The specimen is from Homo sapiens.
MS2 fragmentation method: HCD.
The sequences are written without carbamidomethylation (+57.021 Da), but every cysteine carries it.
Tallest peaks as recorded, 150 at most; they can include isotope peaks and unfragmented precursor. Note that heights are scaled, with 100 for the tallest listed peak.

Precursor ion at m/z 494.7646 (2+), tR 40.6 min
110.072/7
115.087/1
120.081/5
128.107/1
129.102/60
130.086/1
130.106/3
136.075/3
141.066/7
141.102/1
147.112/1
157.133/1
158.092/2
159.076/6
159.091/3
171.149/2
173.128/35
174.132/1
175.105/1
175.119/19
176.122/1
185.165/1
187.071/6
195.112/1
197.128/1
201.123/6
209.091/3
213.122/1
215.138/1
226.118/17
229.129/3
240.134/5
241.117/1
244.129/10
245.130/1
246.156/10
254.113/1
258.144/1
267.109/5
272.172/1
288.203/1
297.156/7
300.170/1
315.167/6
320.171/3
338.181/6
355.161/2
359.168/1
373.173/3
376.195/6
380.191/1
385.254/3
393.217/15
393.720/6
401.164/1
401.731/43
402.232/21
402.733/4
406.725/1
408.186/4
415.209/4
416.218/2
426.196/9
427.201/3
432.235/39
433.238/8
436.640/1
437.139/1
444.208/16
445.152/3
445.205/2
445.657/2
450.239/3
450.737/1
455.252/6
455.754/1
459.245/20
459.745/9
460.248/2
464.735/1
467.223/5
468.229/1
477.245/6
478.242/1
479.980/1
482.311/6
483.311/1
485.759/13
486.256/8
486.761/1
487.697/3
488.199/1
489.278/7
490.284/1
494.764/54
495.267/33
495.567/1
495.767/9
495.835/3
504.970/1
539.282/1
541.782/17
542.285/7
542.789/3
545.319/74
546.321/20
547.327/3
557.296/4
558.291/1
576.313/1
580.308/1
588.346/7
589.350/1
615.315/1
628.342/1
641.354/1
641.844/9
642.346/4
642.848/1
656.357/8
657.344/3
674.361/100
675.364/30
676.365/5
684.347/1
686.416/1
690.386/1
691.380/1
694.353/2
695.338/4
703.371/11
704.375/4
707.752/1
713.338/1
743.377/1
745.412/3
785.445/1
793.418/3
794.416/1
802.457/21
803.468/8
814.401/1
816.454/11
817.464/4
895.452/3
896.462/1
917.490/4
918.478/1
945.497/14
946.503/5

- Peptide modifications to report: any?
  No, none.

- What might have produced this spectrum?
  ADKELWAR (99%)

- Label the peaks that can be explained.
    674.361 y5
  545.319 y4
  494.764 p(2+)
  401.731 y6(2+)
  432.235 y3
  495.267 p(2+) isotope
  675.364 y5 isotope
  802.457 y6
  402.232 y6(2+) isotope
  459.245 y7(2+)
  546.321 y4 isotope
  175.119 y1
  444.208 b4
  393.217 y6-NH3(2+)
  485.759 p-H2O(2+)
  246.156 y2
  244.129 internal DK
  459.745 y7(2+) isotope
  426.196 b4-H2O
  495.767 p(2+) 2nd isotope
  803.468 y6 isotope
  486.256 internal DKEL
  433.238 y3 isotope
  656.357 y5-H2O
  297.156 b3-H2O
  187.071 b2
  393.720 y6-NH3(2+) isotope
  159.076 a2
  315.167 b3
  676.365 y5 2nd isotope
  240.134 internal KE-H2O
  402.733 y6(2+) 2nd isotope
  917.490 y7
  415.209 y3-NH3
  557.296 b5
  450.239 y7-H2O(2+)
  229.129 y2-NH3
  159.091 imm(W)
  427.201 b4-H2O isotope
  373.173 internal DKE
  547.327 y4 2nd isotope
  460.248 y7(2+) 2nd isotope
  355.161 internal DKE-H2O
  158.092 y1-NH3
  743.377 b6
  176.122 y1 isotope
  539.282 b5-H2O
  450.737 y7-H2O(2+) isotope
  245.130 internal DK isotope
  258.144 internal KE
  300.170 internal LW

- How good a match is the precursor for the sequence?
  Calc. m/z 494.7642, error +0.9 ppm.

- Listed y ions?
  y1, y2, y3, y4, y5, y6 and y7.

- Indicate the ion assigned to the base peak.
  The ion y5 accounts for m/z 674.361: the last 5 residues (ELWAR), charge 1+.

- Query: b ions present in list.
  b2, b3, b4, b5 and b6.